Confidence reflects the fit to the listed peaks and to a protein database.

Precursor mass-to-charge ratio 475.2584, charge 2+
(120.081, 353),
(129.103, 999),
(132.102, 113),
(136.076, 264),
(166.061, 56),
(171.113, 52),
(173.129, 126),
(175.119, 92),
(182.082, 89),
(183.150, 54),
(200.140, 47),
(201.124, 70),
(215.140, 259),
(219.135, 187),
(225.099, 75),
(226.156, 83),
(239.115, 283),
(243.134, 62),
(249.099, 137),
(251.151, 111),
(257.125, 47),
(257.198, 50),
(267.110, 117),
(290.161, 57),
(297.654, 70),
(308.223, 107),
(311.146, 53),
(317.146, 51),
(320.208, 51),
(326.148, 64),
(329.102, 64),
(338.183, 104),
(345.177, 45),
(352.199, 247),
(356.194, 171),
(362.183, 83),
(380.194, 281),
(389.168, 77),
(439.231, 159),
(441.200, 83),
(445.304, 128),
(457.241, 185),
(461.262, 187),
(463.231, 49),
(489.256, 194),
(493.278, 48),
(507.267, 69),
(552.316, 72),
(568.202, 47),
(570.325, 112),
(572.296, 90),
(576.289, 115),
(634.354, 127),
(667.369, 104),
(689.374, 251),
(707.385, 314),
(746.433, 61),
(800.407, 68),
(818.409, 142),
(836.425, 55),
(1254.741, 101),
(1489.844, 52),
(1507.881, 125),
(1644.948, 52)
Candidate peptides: {"IEHITHSL": "low, 50%", "LEHITHSL": "low, 50%"}
The I/L forms fit the peaks equally well.
Measured neutral mass: 948.502 Da
Annotated peaks, assuming the first: y1 132.102 | y2 219.135 | y3 356.194 | y4 457.241 | y5 570.325 | y6 707.385 | y7 836.425 | b2 243.134 | b3 380.194 | b4 493.278 | y2-H2O 201.124 | y3-H2O 338.183 | y4-H2O 439.231 | y5-H2O 552.316 | y6-H2O 689.374 | b3-H2O 362.183 | b7-H2O 800.407 | a2 215.140 | a3 352.199 | internal-THS 326.148 | internal-HITH 489.256

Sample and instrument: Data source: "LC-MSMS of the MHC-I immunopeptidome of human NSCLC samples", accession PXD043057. The material is from Homo sapiens. Experimental condition: material: lung tumor tissue; clinical group: non-small cell lung carcinoma; extract: MHC class I immunoprecipitation (W6/32), eluted peptides. No protease was added before measurement. Spectrometer: orbitrap.